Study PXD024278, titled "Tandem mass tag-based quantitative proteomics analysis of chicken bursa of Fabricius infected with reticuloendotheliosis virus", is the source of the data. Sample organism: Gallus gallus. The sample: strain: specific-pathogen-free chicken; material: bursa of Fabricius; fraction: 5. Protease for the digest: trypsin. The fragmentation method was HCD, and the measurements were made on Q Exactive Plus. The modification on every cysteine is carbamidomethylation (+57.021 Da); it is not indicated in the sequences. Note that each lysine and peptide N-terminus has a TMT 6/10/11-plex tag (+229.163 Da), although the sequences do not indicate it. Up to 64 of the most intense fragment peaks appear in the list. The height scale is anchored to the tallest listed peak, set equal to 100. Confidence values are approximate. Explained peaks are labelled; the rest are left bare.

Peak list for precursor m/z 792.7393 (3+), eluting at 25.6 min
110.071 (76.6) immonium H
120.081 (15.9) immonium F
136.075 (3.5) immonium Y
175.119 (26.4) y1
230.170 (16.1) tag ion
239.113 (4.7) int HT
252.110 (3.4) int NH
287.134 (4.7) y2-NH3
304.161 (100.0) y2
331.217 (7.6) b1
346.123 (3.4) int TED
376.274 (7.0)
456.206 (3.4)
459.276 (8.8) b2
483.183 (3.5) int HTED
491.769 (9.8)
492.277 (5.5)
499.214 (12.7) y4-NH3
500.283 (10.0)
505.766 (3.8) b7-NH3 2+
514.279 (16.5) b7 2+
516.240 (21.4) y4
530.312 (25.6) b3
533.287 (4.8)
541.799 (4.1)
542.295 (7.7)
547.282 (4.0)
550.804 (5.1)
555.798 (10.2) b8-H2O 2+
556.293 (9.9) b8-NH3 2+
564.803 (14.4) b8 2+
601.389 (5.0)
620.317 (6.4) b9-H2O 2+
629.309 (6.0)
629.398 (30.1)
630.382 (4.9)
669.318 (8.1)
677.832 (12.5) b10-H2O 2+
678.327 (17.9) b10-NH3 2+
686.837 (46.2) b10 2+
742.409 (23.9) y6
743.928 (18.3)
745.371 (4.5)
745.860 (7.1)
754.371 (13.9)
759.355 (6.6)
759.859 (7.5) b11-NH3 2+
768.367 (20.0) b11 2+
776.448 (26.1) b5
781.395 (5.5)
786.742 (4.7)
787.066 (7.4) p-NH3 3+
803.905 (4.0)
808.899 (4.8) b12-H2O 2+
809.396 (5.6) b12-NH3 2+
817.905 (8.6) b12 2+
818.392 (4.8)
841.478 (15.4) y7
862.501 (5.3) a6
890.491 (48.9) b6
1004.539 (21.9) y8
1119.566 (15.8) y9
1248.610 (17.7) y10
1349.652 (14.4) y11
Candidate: TQAVFNHTEDYVLLPDER - 99%
Elemental formula: C103[13C]4H163N26[15N]O34
Calculated monoisotopic mass: 2375.1960 Da
Mass error: +0.0 ppm
Explained intensity: 79%
Cleavages seen: 14 of 17
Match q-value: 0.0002
From protein: Cleavage stimulation factor subunit 1 (CSTF1, E1C3Q4)
Order taken from the database: V4-F5, P15-D16